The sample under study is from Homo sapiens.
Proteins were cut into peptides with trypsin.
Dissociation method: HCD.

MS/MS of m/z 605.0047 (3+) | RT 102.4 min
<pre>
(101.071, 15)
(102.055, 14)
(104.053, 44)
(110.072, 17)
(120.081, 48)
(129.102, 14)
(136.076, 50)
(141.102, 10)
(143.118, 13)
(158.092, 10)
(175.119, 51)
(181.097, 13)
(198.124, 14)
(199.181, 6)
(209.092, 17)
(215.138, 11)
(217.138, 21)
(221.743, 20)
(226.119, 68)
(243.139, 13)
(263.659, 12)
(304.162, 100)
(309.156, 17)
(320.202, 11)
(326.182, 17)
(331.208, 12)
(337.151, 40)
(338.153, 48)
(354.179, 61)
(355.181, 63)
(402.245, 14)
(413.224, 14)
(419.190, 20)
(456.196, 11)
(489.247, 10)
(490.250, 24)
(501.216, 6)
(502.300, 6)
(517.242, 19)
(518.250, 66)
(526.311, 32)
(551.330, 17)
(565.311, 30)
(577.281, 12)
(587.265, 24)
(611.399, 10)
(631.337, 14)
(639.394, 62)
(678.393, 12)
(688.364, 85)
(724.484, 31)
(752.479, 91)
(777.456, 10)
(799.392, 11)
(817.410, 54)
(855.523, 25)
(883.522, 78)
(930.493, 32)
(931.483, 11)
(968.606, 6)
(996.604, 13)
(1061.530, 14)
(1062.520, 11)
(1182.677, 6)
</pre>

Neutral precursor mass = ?
1811.992 Da, the result of (m/z minus 1.00728) times 3.

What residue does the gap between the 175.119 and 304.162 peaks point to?
gap=129.043; residue=glutamate (E); residue mass=129.043

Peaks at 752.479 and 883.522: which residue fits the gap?
Peak-to-peak difference 131.043; matches methionine (M), residue mass 131.040.

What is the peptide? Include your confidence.
- RQQLLLMLEGLVDER | very high, 99%

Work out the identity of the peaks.
  304.162 y2
  752.479 b6
  688.364 y6
  883.522 b7
  639.394 b5
  817.410 y7
  175.119 y1
  104.053 immonium M
  526.311 b4
  930.493 y8
  724.484 a6
  855.523 a7
  419.190 y3
  101.071 immonium Q
  631.337 y5
  102.055 immonium E
  1061.530 y9
  413.224 b3
  996.604 b8
  263.659 b4++
  799.392 y7-H2O
  320.202 b5++
  611.399 a5
  158.092 y1-NH3
  968.606 a8
  1182.677 b10

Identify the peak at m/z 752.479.
The signal at m/z 752.479 is annotated b6: the first 6 residues (RQQLLL), charge 1+.

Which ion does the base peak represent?
The annotation at m/z 304.162 is y2, which stands for the last 2 residues (ER), charge 1+.

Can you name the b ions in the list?
b3, b4, b5, b6, b7, b8 and b10.

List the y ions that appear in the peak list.
y1, y2, y3, y5, y6, y7, y8 and y9.